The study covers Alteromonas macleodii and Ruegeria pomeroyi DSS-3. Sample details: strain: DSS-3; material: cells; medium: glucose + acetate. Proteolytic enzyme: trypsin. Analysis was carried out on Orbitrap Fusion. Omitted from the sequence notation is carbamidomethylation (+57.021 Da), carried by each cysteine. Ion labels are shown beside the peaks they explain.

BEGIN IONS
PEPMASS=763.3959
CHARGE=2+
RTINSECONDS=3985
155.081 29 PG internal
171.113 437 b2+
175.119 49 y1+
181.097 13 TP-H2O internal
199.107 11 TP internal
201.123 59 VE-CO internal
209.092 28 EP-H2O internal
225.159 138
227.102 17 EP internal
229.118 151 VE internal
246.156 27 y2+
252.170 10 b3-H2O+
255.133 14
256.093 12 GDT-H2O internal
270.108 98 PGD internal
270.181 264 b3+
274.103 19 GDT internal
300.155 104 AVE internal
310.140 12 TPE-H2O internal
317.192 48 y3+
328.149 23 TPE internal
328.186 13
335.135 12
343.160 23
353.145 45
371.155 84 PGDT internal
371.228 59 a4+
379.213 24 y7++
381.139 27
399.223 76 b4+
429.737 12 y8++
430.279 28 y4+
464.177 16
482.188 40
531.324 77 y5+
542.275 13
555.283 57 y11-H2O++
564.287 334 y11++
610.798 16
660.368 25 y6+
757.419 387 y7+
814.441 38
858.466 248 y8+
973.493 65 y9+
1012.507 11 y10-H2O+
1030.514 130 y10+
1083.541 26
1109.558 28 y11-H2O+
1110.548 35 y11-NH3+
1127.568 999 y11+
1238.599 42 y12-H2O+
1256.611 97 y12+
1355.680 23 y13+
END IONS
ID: VAVEPGDTPETLAAR (confidence 0.99)
Calculated mass: 1524.7784 Da | Source protein: Phosphoribosylglycinamide formyltransferase (purN, Q5LRG0) | Organism: Ruegeria pomeroyi | Precursor neutral mass: 1524.777 Da | Order taken from the database: V1-A2